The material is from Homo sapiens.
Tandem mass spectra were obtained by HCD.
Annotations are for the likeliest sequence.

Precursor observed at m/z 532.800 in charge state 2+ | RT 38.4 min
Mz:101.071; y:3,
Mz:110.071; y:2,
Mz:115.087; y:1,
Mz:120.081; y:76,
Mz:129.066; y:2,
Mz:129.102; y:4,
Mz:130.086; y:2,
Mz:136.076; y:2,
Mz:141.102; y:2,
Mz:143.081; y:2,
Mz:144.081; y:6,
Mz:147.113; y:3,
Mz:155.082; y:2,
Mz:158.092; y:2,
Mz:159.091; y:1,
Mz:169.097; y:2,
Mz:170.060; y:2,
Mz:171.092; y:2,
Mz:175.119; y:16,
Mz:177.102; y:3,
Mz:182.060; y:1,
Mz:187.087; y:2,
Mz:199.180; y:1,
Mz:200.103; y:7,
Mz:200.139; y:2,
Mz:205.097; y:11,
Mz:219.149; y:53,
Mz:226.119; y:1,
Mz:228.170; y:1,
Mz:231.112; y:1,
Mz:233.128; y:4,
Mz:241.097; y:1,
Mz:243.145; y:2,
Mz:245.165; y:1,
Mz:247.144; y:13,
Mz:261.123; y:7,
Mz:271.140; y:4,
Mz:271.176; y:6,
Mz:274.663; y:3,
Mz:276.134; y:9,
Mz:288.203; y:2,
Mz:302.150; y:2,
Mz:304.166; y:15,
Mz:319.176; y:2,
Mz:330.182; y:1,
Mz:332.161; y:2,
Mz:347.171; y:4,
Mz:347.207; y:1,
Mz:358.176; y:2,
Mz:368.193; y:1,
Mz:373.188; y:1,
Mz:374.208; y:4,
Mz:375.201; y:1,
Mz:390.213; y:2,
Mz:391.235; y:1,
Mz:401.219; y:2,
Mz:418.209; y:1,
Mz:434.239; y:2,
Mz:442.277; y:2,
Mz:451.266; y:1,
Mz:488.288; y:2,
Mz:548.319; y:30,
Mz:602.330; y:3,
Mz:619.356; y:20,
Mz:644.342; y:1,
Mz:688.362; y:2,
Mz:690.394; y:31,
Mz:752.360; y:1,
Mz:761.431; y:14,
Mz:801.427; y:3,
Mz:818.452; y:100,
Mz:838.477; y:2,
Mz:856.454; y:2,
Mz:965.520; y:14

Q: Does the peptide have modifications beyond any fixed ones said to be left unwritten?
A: No modifications to list.

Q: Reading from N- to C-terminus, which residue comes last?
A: Residue: arginine (R).

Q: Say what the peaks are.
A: y1 175.12 | y2 288.20 | y3 451.27 | y4 548.32 | y5 619.36 | y6 690.39 | y7 761.43 | y8 818.45 | y9 965.52 | b2 247.14 | b3 304.17 | b4 375.20 | y1-NH3 158.09 | y2-NH3 271.18 | y3-NH3 434.24 | y5-NH3 602.33 | y8-NH3 801.43 | y8-NH3 2+ 401.22 | a2 219.15 | a4 347.21 | GA-CO internal 101.07 | AA-CO internal 115.09 | GA internal 129.07 | AP-CO internal 141.10 | AA internal 143.08 | AP internal 169.10 | FG-CO internal 177.10 | GAA internal 200.10 | FG internal 205.10 | PY-CO internal 233.13 | PY internal 261.12 | GAAA internal 271.14 | FGA internal 276.13 | APY internal 332.16 | FGAA internal 347.17 | PYL internal 374.21 | imm(F) 120.08 | imm(Y) 136.08

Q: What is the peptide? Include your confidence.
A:
1) VFGAAAPYLR, secure

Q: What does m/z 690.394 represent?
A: m/z 690.394: y6, the last 6 residues (AAPYLR), charge 1+.

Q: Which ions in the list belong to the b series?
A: b2, b3 and b4.

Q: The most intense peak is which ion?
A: Peak at m/z 818.452, assigned y8: the last 8 residues (GAAAPYLR), charge 1+.

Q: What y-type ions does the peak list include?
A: y1, y2, y3, y4, y5, y6, y7, y8 and y9.